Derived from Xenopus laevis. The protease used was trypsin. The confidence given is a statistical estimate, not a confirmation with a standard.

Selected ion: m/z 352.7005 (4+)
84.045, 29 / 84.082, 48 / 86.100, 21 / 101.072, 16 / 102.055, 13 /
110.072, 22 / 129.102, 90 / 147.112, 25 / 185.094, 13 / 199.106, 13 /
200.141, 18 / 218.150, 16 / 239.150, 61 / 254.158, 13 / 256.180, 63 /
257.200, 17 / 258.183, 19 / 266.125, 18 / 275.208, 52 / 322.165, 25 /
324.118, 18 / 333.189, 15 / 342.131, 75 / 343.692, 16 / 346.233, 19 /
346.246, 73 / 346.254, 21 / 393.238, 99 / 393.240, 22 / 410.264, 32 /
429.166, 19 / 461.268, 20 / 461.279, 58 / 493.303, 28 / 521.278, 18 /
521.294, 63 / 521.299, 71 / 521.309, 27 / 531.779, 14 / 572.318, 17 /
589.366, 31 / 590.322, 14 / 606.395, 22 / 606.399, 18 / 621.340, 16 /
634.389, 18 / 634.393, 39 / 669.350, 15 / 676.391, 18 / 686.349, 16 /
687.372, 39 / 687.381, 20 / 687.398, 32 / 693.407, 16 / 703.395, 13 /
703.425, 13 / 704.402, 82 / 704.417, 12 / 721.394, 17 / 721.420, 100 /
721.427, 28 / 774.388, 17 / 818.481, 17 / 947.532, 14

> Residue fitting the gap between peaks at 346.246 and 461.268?
The peaks are 115.022 apart, matching aspartate (D) with residue mass 115.027.

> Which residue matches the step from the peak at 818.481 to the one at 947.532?
The gap comes to 129.051. The residue that fits is glutamate (E), residue mass 129.043.

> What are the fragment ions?
E-H2O immonium	84.05
K-NH3 immonium	84.08
L/I immonium	86.10
Q immonium	101.07
E immonium	102.06
H immonium	110.07
y1-H2O	129.10
y1	147.11
internal SP	185.09
internal AK	200.14
b2-NH3	239.15
b2	256.18
y2-H2O	257.20
y2-NH3	258.18
internal HQ	266.13
y2	275.21
internal PED-H2O	324.12
internal PED	342.13
y3	346.25
b3	393.24
internal SPED	429.17
y4	461.27
a4	493.30
b4	521.29
b9²⁺	531.78
y5-H2O	572.32
y5	590.32
a5	606.40
b5	634.39
y6-H2O	669.35
y6	687.37
b6-H2O	703.40
b6-NH3	704.40
b6	721.42
y7	774.39
b7	818.48
b8	947.53

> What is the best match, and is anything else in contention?
1. VRHQLSPEDAKK - almost certain, 99%

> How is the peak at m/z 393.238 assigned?
Peak m/z 393.238 -> b3: the first 3 residues (VRH), charge 1+.

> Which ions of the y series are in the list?
y1, y2, y3, y4, y5, y6 and y7.

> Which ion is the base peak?
m/z 721.420: b6, the first 6 residues (VRHQLS), charge 1+.

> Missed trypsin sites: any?
2 in total, after R2 and K11.